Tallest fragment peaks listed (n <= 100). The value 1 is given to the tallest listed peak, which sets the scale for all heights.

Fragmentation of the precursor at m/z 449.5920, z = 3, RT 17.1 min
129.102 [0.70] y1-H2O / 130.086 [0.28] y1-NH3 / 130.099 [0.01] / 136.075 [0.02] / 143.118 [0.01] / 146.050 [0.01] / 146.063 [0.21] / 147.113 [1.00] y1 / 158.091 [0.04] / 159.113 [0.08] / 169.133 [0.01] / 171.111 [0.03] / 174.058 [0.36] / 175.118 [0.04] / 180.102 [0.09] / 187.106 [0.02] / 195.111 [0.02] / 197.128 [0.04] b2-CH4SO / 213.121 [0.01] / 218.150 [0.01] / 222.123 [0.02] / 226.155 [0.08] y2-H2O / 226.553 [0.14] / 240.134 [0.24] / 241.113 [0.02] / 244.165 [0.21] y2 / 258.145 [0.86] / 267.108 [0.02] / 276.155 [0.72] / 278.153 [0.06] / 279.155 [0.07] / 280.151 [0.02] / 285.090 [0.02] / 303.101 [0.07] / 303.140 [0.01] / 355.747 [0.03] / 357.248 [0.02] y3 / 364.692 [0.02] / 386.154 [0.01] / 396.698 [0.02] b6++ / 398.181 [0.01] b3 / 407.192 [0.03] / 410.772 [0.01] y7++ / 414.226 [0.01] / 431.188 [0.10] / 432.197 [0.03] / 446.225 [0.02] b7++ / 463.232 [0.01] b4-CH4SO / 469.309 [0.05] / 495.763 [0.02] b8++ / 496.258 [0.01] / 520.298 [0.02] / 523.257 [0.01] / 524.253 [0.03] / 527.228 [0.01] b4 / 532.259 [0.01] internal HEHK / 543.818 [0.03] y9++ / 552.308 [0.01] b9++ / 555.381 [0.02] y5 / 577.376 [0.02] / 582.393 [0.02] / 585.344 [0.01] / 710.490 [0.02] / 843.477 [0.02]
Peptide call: LM[Oxidation]HEHKVVLPK [very strong, 99%]
Modified residues: oxidation on M2
Explained intensity: 40%
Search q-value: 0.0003
From protein: Fe-S oxidoreductase (Ferpe_0414, H9UAL1)
Residues whose order the peaks leave open: L1-M2, H5-K6

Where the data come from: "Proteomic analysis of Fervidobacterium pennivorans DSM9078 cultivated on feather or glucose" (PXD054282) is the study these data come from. Organism of origin: Fervidobacterium pennivorans DSM 9078. The digestion used trypsin. The experiment used Orbitrap Exploris 480 as its mass spectrometer.